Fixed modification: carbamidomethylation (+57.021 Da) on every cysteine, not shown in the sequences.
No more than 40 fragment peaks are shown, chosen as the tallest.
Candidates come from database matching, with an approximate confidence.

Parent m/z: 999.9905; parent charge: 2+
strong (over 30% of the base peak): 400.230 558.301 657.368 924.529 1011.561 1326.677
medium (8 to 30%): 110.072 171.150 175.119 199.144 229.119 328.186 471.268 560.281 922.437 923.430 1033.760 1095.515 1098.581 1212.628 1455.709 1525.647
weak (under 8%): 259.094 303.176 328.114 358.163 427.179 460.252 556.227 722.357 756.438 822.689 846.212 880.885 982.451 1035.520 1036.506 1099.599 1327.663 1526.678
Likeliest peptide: VVEESEGGNSSPAVVSAPQR - confident
PTMs: none
Elemental formula: C82H135N25O33
Calculated mass: 1997.9654 Da
Precursor mass error: +0.5 ppm
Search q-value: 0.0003
Source protein: Uncharacterized protein (TB927.1.4340, Q4GYE4)
Protein positions: 168-187
Taxon: Trypanosoma brucei
Residues the ladder does not order: E4-S5, P12-A13
Peak assignments: [(924.529, "y9"), (657.368, "y6"), (558.301, "y5"), (400.230, "y3"), (1011.561, "y10"), (1326.677, "y14"), (171.150, "a2"), (1098.581, "y11"), (175.119, "y1"), (199.144, "b2"), (471.268, "y4"), (229.119, "internal VE"), (1455.709, "y15"), (1212.628, "y12"), (328.186, "b3"), (259.094, "internal EE"), (756.438, "y7"), (358.163, "internal VEE"), (303.176, "y2")]

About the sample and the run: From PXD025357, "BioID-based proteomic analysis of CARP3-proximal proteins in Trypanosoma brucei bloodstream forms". The sample under study is from Trypanosoma brucei. Sample details: material: cells; time: bloodstream form. Proteolysis: trypsin. Run on Q Exactive. The software merged each recognised isotope cluster into one peak at charge 1.